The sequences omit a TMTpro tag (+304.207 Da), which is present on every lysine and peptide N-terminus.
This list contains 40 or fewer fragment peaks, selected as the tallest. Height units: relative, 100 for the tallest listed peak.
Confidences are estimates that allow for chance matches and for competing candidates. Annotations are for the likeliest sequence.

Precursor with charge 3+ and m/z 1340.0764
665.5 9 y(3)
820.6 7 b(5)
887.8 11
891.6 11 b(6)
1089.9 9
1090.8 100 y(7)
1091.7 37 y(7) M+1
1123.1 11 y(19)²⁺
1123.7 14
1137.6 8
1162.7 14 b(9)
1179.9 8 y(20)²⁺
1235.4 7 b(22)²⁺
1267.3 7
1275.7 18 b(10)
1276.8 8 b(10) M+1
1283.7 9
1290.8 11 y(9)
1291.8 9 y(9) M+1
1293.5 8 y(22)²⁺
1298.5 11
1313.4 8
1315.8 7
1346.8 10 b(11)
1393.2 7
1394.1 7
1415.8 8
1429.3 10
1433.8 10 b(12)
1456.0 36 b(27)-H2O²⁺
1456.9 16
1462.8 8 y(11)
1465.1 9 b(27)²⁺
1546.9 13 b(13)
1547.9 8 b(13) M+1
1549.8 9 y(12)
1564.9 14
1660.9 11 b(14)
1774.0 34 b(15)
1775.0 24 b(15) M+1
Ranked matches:
#1 EATTLAN(+0.98)GVLASLNLPAAIEDVSGDTVPQSILTK (highly likely, 85%)
#2 none of these (less likely, 15%)
Modifications: deamidation on N7 | Molecular formula: C164[13C]14H299N39[15N]4O60 | Calculated monoisotopic mass: 4017.2019 Da | Error: +1.4 ppm | Explained intensity: 75% | Bond coverage: 14 of 33 | Protein's organism: Homo sapiens | Neutral mass: 4017.207 Da

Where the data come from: This sample is of Homo sapiens origin. Sample details: strain: HEK293T; material: cultured cells; extract: AHA-labelled newly synthesized proteins, streptavidin enrichment. The digest was prepared with trypsin. Instrument used: Orbitrap Fusion Lumos. Fragmentation used: CID. The fragment scans are low resolution (about ±0.5 m/z).